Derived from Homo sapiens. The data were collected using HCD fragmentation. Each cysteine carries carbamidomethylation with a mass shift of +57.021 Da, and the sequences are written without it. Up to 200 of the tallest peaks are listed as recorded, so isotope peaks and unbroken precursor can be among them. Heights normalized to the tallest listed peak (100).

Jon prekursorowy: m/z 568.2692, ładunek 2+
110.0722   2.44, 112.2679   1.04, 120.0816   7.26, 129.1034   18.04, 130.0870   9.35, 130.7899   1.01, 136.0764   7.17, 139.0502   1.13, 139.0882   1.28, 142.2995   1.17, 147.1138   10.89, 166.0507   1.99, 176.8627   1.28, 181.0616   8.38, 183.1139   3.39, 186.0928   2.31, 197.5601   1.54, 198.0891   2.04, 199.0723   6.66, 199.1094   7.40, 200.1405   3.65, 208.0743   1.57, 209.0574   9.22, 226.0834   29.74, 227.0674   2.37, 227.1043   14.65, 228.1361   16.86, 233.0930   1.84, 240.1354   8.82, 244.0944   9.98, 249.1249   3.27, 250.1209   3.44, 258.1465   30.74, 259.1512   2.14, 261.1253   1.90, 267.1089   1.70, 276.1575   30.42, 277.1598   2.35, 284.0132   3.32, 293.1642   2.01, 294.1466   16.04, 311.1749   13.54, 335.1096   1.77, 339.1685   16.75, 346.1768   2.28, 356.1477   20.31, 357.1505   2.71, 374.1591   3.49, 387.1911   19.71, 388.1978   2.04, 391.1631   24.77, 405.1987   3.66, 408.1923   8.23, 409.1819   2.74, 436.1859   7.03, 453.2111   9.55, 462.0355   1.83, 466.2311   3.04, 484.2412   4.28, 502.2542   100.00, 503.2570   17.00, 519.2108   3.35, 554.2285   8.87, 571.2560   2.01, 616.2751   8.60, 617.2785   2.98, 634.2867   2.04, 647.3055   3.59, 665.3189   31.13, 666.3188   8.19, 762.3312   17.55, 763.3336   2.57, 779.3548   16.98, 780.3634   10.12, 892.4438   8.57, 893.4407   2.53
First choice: ENLNYPEQ(deam)K (confidence 0.99)
Mods: deamidation on Q8; Monoisotopic mass: 1134.5193 Da; Mass error: +4.0 ppm; Explained intensity: 75%; Order taken from the database: E1-N2
Assigned peaks:
129.10  y1-H2O+
130.09  y1-NH3+
136.08  imm Y
147.11  y1+
199.11  int PE-CO
200.14  int NL-CO
226.08  b2-H2O+
227.07  b2-NH3+
227.10  int PE
228.14  int NL
244.09  b2+
258.15  y2-H2O+
259.15  y2-H2O+ isotope
261.13  int YP
276.16  y2+
277.16  y2+ isotope
339.17  b3-H2O+
356.15  int PEQ(deam)
357.15  int PEQ(deam) isotope
387.19  y3-H2O+
388.20  y3-H2O+ isotope
405.20  y3+
453.21  b4-H2O+
484.24  y4-H2O+
502.25  y4+
503.26  y4+ isotope
519.21  int YPEQ(deam)
616.28  b5-H2O+
617.28  b5-H2O+ isotope
634.29  b5+
647.31  y5-H2O+
665.32  y5+
666.32  y5+ isotope
762.33  y6-NH3+
763.33  y6-NH3+ isotope
779.35  y6+
780.36  y6+ isotope
892.44  y7+
893.44  y7+ isotope